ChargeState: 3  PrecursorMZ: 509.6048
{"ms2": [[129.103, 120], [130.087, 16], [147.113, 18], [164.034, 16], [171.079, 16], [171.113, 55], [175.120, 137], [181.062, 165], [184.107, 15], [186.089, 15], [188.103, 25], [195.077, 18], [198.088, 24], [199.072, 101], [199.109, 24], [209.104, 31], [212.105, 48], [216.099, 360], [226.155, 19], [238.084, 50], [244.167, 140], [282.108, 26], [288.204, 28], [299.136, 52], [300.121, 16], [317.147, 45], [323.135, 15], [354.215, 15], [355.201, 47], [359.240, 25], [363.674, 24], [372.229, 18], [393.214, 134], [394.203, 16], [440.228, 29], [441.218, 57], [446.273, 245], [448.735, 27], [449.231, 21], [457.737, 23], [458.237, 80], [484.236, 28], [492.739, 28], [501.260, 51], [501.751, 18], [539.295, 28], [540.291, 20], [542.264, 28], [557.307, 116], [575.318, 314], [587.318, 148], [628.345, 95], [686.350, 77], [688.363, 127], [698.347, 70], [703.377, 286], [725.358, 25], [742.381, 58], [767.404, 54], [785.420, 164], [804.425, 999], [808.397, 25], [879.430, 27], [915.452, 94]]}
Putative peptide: KNNTVANPTSQQPK (confidence 0.99)
Monoisotopic mass: 1525.7849 Da; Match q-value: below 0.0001
Explained peaks: 129.103 (y1-H2O) | 130.087 (y1-NH3) | 147.113 (y1) | 226.155 (y2-H2O) | 244.167 (y2) | 299.136 (int(TSQ-H2O)) | 317.147 (int(TSQ)) | 354.215 (y3-H2O) | 355.201 (y3-NH3) | 372.229 (y3) | 393.214 (y7++) | 440.228 (b4-H2O) | 458.237 (b4) | 539.295 (b5-H2O) | 542.264 (int(PTSQQ)) | 557.307 (b5) | 587.318 (y5) | 628.345 (b6) | 688.363 (y6) | 725.358 (b7-NH3) | 742.381 (b7) | 767.404 (y7-H2O) | 785.420 (y7)

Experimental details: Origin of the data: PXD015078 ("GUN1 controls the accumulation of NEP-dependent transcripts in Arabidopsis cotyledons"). Source organism: Arabidopsis thaliana. Sample details: strain: Col-0; genotype: wild type; material: seedlings (cotyledons); treatment: lincomycin; time: 6 days after sowing; extract: soluble protein fraction. The proteins had been digested by trypsin. The peptides were measured on Q Exactive.